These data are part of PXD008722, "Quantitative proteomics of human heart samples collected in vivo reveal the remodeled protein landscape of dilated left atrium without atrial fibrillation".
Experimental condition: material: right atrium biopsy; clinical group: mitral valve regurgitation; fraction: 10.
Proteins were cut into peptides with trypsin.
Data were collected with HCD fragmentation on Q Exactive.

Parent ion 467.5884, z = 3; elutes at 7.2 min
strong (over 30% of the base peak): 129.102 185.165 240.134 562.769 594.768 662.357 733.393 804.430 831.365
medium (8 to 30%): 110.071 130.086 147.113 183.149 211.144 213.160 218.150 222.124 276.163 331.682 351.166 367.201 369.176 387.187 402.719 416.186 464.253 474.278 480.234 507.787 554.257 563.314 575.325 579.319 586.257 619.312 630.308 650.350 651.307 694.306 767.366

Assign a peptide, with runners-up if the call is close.
1. EKEPIAASTNRGK (0.99)

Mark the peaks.
y1: 147.11
y4: 474.28
y5: 575.33
y6: 662.36
y6++: 331.68
y7: 733.39
y7++: 367.20
y8: 804.43
y8++: 402.72
y10++: 507.79
b3: 387.19
y1-H2O: 129.10
y1-NH3: 130.09
b2-H2O: 240.13
b3-H2O: 369.18
b5-H2O: 579.32
b6-H2O: 650.35
b12-NH3++: 619.31
int(PI-CO): 183.15
int(PI): 211.14